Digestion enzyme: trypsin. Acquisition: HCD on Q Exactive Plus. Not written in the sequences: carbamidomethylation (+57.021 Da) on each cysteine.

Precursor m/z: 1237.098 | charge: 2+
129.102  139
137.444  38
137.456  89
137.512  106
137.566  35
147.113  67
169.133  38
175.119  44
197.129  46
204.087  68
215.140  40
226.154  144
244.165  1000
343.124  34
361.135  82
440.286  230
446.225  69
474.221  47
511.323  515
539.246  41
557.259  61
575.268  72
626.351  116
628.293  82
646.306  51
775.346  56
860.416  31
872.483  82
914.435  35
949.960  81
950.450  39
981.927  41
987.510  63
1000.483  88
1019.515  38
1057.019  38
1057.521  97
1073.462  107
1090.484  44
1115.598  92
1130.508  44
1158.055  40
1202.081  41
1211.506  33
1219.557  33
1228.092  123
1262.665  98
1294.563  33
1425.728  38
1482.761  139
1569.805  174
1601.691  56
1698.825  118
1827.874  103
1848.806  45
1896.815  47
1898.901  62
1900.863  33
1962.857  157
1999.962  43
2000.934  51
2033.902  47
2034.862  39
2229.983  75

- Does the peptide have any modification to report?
  No modifications to list.

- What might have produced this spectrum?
  ASSDLTAEESGYFKDFVDAPVPK [0.99]

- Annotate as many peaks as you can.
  {"244.17": "y2", "511.32": "y5", "440.29": "y4", "1569.81": "y14", "1962.86": "b18", "226.15": "y2-H2O", "1482.76": "y13", "129.10": "y1-H2O", "1228.09": "precursor-H2O++", "1698.83": "y15", "626.35": "y6", "1827.87": "y16", "1262.67": "y11", "1115.60": "y10", "1000.48": "y18++", "361.14": "b4", "872.48": "y8", "628.29": "b7-H2O", "949.96": "y17++", "2229.98": "b21", "575.27": "b6", "446.23": "a5", "147.11": "y1", "987.51": "y9", "1898.90": "y17", "557.26": "b6-H2O", "775.35": "b8", "1601.69": "b15", "646.31": "b7", "474.22": "b5", "2033.90": "b19", "197.13": "internal-PV", "1999.96": "y18", "981.93": "b18++", "215.14": "internal-LT", "1158.06": "y21++", "1057.02": "y19++", "1425.73": "y12", "169.13": "internal-PV-CO", "914.44": "y16++", "343.12": "b4-H2O", "1211.51": "b12"}

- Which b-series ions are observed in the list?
  b4, b5, b6, b7, b8, b12, b15, b18, b19 and b21.

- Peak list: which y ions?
  y1, y2, y4, y5, y6, y8, y9, y10, y11, y12, y13, y14, y15, y16, y17, y18, y19 and y21.

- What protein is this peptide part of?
  Chalcone-flavonone isomerase family protein (AXG93_606s1040, A0A176VJG8), residues 91 to 113 (shared; other genes: 1).